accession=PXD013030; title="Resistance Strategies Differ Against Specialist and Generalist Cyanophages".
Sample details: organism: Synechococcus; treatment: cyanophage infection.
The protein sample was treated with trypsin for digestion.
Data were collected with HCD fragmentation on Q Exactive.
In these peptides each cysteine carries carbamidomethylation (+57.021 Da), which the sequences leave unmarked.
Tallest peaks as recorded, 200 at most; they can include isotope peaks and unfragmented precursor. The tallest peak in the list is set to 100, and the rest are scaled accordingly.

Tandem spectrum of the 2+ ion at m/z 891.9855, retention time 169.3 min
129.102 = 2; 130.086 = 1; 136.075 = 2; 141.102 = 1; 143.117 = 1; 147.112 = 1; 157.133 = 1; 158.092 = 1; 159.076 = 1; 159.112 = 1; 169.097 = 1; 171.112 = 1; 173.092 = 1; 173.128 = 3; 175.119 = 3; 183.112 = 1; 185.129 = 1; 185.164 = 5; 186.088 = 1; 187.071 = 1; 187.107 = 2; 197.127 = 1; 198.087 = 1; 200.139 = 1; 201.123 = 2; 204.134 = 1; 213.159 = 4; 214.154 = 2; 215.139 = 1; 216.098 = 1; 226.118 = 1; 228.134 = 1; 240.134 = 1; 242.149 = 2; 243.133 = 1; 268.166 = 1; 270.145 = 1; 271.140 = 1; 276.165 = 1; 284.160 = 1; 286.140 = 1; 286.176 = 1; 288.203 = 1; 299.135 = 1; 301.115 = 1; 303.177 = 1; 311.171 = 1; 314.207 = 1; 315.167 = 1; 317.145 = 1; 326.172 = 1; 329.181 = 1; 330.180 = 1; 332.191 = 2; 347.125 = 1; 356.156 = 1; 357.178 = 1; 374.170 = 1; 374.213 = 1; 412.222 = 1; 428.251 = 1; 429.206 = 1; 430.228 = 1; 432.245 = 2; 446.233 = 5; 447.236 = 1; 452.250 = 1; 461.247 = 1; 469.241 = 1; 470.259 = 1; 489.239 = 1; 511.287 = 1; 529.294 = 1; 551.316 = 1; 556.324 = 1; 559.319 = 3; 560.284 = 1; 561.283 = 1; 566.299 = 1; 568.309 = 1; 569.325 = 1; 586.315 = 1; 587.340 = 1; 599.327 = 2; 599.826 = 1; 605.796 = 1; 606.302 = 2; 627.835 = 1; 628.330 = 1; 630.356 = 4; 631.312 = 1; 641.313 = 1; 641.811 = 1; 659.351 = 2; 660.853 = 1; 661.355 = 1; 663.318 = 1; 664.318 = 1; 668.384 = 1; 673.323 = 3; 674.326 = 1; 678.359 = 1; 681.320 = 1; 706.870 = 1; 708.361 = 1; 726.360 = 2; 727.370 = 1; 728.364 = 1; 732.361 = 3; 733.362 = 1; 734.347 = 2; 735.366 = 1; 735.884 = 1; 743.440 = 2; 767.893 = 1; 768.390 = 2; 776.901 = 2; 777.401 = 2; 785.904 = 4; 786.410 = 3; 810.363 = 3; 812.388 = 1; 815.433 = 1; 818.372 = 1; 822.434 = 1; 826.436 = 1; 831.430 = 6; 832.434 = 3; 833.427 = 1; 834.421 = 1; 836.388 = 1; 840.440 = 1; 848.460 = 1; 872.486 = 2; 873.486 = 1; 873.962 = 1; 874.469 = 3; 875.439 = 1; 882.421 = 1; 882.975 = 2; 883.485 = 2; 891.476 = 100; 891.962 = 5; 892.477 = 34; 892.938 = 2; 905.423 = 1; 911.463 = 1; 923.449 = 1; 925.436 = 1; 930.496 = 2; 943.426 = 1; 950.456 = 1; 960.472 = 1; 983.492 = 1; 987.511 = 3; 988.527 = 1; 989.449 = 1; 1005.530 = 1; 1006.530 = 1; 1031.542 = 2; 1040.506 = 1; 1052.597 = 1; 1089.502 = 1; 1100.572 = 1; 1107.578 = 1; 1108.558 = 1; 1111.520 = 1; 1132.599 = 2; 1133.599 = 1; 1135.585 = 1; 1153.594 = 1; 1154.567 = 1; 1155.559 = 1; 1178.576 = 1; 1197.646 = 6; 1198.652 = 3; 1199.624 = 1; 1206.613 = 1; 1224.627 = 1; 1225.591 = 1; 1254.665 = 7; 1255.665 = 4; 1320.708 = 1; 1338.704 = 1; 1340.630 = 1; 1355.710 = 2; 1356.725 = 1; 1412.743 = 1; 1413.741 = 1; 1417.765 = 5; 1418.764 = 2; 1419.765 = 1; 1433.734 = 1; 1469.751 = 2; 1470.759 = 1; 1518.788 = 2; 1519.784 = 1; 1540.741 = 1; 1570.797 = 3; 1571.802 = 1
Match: LVTGGTGPLDELAINGQK
Probability correct: 0.99
Mass error: +2.3 ppm
Share of listed intensity explained: 26%
Explained peaks: 147.112 (y1 +K) | 332.191 (y3 +GQ) | 446.233 (y4 +N) | 559.319 (y5 +I) | 630.356 (y6 +A) | 743.440 (y7 +L) | 872.486 (y8 +E) | 987.511 (y9 +D) | 1197.646 (y11 +PL) | 599.327 (y11++) | 1254.665 (y12 +G) | 627.835 (y12++) | 1355.710 (y13 +T) | 678.359 (y13++) | 1412.743 (y14 +G) | 706.870 (y14++) | 1469.751 (y15 +G) | 1570.797 (y16 +T) | 785.904 (y16++) | 213.159 (b2 +LV) | 314.207 (b3 +T) | 428.251 (b5 +GG) | 529.294 (b6 +T) | 586.315 (b7 +G) | 1040.506 (b11) | 1153.594 (b12 +L) | 1224.627 (b13 +A) | 129.102 (y1-H2O) | 130.086 (y1-NH3) | 315.167 (y3-NH3) | 429.206 (y4-NH3) | 1338.704 (y13-NH3) | 776.901 (y16-H2O++) | 826.436 (y17-H2O++) | 511.287 (b6-H2O) | 568.309 (b7-H2O) | 1135.585 (b12-H2O) | 1206.613 (b13-H2O) | 185.164 (a2) | 882.975 (precursor-H2O++) | 198.087 (internal TGG-H2O) | 216.098 (internal TGG) | 268.166 (internal GPL) | 317.145 (internal TGGT) | 326.172 (internal PLD) | 447.236 (y4 iso1) | 599.826 (y11++ iso1) | 777.401 (y16-H2O++ iso1) | 786.410 (y16++ iso1) | 873.486 (y8 iso1) | 1198.652 (y11 iso1) | 1255.665 (y12 iso1) | 1413.741 (y14 iso1) | 1470.759 (y15 iso1) | 1571.802 (y16 iso1)